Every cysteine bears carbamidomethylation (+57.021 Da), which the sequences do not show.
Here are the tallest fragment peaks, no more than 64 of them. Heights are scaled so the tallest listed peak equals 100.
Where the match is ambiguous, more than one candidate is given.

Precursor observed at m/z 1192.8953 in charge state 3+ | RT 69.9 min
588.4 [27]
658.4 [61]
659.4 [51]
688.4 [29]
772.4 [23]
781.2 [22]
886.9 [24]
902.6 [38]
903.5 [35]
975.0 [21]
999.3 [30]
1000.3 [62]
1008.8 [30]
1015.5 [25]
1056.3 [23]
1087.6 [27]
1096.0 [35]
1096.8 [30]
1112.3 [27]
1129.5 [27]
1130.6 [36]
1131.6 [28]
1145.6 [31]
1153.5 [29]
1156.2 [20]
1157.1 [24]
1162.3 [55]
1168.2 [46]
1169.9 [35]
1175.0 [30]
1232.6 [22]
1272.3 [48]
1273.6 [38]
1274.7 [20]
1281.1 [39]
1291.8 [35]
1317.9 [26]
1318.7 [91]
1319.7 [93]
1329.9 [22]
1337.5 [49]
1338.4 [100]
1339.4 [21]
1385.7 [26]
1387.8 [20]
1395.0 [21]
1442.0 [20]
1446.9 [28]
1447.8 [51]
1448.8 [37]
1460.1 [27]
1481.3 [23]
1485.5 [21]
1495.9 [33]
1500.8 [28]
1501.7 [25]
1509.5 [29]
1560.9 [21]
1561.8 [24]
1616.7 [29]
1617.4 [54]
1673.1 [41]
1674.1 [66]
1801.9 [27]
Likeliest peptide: MSDLLQDVNQQLDQTANTLESTDQ(deam)DIANQ(deam)IRG - 15%; else MSDLLQDVNQQLDQTANTLESTDQ(deam)DIAN(deam)QIRG - 10%; else MSDLLQDVNQ(deam)QLDQTANTLESTDQ(deam)DIANQIRG - 10%; else MSDLLQDVNQ(deam)QLDQTANTLESTDQDIANQ(deam)IRG - 10%
Same sequence; the site is what is uncertain.
Ions assigned for the first candidate:
ion	m/z
y_5	588.4
b_6	688.4
y_7	772.4
b_8	902.6
y_18(2+)	975.0
b_18(2+)	1008.8
b_19-H2O(2+)	1056.3
y_20-H2O(2+)	1087.6
y_20(2+)	1096.8
b_20(2+)	1129.5
y_21(2+)	1153.5
y_11	1232.6
b_23-H2O(2+) or y_23-H2O(2+)	1272.3
y_23(2+) or b_23(2+)	1281.1
y_12	1319.7
y_24(2+)	1338.4
b_12	1385.7
y_25(2+)	1387.8
b_26(2+)	1460.1
b_13	1500.8
b_13 iso1	1501.7
y_27(2+)	1509.5
y_14	1561.8
b_29(2+)	1616.7
b_30(2+)	1673.1

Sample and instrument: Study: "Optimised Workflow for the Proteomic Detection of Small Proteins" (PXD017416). The sample was obtained from Bacillus subtilis subsp. subtilis str. 168. The sample: strain: 168 trp+; material: cells (intracellular proteins); extract: Lys-C digest; method: LTQ Orbitrap Elite, CID. The spectra were recorded with CID fragmentation. Fragment m/z values are accurate only to about 0.5.